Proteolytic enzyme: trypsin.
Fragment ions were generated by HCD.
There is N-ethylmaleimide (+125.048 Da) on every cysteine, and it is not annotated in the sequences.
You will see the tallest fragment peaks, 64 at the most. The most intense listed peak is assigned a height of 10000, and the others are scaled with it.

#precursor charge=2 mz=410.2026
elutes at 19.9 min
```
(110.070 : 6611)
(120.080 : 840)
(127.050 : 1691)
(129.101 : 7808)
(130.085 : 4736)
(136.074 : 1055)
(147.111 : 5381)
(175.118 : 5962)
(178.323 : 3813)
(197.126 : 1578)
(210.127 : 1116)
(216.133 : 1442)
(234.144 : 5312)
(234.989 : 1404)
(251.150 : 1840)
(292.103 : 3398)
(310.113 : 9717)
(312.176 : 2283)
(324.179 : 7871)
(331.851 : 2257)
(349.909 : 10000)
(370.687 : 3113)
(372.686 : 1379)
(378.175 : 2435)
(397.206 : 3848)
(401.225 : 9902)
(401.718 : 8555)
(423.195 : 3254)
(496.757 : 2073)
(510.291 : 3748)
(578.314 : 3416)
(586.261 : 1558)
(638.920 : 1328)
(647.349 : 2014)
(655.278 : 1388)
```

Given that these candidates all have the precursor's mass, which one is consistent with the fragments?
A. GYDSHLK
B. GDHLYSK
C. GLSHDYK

B
The number of matched b and y ions is 1 for A, 9 for B and 1 for C.

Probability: 0.99
Peak identities: 110.07 = immonium H, 129.10 = y1-H2O, 130.09 = y1-NH3, 136.07 = immonium Y, 147.11 = y1, 216.13 = y2-H2O, 234.14 = y2, 251.15 = HL internal, 292.10 = b3-H2O, 310.11 = b3, 324.18 = y5^2, 372.69 = y6-H2O^2, 397.21 = y3, 423.20 = b4, 510.29 = y4, 586.26 = b5, 647.35 = y5, 655.28 = b6-H2O